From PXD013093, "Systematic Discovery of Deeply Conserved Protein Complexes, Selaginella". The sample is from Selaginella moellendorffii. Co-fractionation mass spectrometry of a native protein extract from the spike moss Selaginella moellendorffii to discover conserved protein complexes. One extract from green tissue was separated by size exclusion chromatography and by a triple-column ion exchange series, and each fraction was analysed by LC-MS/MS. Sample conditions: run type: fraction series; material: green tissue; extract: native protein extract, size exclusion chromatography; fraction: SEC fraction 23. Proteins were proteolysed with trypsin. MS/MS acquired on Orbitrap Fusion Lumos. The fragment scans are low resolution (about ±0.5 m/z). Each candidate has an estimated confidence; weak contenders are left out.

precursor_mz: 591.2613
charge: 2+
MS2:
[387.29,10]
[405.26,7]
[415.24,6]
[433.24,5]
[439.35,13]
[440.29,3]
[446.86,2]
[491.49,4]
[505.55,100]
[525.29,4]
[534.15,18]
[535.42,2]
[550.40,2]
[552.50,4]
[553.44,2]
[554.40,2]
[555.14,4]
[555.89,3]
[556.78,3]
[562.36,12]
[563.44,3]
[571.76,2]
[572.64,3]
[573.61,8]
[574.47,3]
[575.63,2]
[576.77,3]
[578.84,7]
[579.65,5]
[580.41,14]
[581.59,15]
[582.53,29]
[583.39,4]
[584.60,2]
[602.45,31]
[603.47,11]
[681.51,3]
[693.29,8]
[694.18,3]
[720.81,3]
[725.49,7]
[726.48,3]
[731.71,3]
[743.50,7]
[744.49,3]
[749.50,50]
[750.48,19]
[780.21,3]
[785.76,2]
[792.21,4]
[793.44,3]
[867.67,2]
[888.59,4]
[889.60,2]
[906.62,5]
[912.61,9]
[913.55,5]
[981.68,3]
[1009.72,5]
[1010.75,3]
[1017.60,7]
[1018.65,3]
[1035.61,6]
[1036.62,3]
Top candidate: DGPYFYYEK - almost certain
Formula: C58H72N10O17; Calculated monoisotopic mass: 1180.5077 Da; Precursor mass error: +0.3 ppm; Bonds covered: 8 of 8; Measured neutral mass: 1180.508 Da
What each peak is: {"439.35": "y3", "602.45": "y4", "749.50": "y5", "912.61": "y6", "1009.72": "y7", "505.55": "y7^2+", "534.15": "y8^2+", "433.24": "b4", "580.41": "b5", "743.50": "b6", "906.62": "b7", "1035.61": "b8", "415.24": "b4-H2O", "562.36": "b5-H2O", "725.49": "b6-H2O", "888.59": "b7-H2O", "1017.60": "b8-H2O", "582.53": "p-H2O^2+", "440.29": "y3 iso1", "563.44": "b5-H2O iso1", "603.47": "y4 iso1", "726.48": "b6-H2O iso1", "744.49": "b6 iso1", "750.48": "y5 iso1", "889.60": "b7-H2O iso1", "913.55": "y6 iso1", "1010.75": "y7 iso1", "1018.65": "b8-H2O iso1", "1036.62": "b8 iso1"}